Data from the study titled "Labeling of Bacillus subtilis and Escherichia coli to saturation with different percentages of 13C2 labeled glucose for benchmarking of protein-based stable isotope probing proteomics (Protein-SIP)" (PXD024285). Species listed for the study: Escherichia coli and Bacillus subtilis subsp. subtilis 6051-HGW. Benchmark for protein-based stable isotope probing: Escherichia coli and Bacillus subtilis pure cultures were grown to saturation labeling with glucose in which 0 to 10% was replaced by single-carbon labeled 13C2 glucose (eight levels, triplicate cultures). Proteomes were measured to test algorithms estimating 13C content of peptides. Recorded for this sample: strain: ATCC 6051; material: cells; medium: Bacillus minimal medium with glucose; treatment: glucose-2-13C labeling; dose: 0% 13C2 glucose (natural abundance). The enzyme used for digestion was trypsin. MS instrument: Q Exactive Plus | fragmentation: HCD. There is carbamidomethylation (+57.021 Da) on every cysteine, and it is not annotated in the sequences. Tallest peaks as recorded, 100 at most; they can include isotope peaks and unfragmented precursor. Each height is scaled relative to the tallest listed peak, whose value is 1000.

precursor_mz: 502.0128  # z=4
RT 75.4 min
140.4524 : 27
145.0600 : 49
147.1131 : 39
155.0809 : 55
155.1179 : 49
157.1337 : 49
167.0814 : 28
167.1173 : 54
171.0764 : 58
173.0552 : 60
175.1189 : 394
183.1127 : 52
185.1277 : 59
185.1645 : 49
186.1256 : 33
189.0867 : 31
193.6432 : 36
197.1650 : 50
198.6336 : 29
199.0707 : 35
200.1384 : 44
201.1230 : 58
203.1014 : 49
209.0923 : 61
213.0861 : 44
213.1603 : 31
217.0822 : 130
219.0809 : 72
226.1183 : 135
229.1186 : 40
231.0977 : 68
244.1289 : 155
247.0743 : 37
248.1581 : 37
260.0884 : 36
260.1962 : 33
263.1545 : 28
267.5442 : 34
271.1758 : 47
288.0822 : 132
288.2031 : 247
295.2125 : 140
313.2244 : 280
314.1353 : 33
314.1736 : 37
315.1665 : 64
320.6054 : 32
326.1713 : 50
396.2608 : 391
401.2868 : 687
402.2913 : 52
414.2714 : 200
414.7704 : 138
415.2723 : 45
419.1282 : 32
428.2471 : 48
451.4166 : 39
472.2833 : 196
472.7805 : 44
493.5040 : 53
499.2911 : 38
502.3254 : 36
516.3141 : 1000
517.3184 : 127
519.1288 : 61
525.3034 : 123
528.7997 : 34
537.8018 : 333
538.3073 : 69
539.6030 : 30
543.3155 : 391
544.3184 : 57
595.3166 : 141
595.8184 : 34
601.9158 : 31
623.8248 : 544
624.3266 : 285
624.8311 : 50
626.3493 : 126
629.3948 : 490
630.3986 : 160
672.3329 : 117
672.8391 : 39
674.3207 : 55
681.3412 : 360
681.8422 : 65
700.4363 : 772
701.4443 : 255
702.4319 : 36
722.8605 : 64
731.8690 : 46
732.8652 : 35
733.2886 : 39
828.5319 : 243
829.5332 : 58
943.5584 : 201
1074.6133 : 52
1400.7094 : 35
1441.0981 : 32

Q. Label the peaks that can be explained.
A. 175.1189 y_1 +R, 288.2031 y_2 +L, 401.2868 y_3 +L, 516.3141 y_4 +D, 629.3948 y_5 +I, 700.4363 y_6 +A, 828.5319 y_7 +K, 943.5584 y_8 +D, 472.2833 y_8^2, 537.8018 y_9^2 +M, 595.3166 y_10^2 +D, 623.8248 y_11^2 +G, 681.3412 y_12^2 +D, 731.8690 y_13^2 +T, 200.1384 b_2 +KA, 313.2244 b_3 +L, 414.2714 b_4 +T, 543.3155 b_5 +E, 271.1758 y_2-17, 499.2911 y_4-17, 528.7997 y_9-18^2, 672.3329 y_12-18^2, 722.8605 y_13-18^2, 183.1127 b_2-17, 295.2125 b_3-18, 396.2608 b_4-18, 198.6336 b_4-18^2, 525.3034 b_5-18, 263.1545 b_5-18^2, 626.3493 b_6-18, 314.1736 b_6-17^2, 145.0600 DG-28 internal, 157.1337 AL-28 internal, 173.0552 DG internal, 185.1277 AL internal, 189.0867 TD-28 internal, 199.0707 TD-18 internal, 201.1230 ID-28 internal, 203.1014 TE-28 internal, 213.0861 TE-18 internal, 217.0822 TD internal, 219.0809 DM-28 internal, 229.1186 ID internal, 231.0977 TE internal, 244.1289 DK internal, 247.0743 DM internal, 288.0822 DGD internal, 315.1665 DKA internal, 402.2913 y_3 M+1, 415.2723 b_4 M+1, 472.7805 y_8^2 M+1, 517.3184 y_4 M+1, 538.3073 y_9^2 M+1, 544.3184 b_5 M+1, 595.8184 y_10^2 M+1, 624.3266 y_11^2 M+1, 624.8311 y_11^2 M+2, 630.3986 y_5 M+1, 672.8391 y_12-18^2 M+1, 681.8422 y_12^2 M+1, 701.4443 y_6 M+1, 829.5332 y_7 M+1

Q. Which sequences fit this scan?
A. KALTETDGDMDKAIDLLR, firm

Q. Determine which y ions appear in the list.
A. y1, y2, y3, y4, y5, y6, y7, y8, y9, y10, y11, y12 and y13.

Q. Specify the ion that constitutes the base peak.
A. The peak at m/z 516.3141 is y_4: the last 4 residues (DLLR), charge 1+.

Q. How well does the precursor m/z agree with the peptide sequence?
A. The m/z calculates to 502.0122, so the error is +1.2 ppm.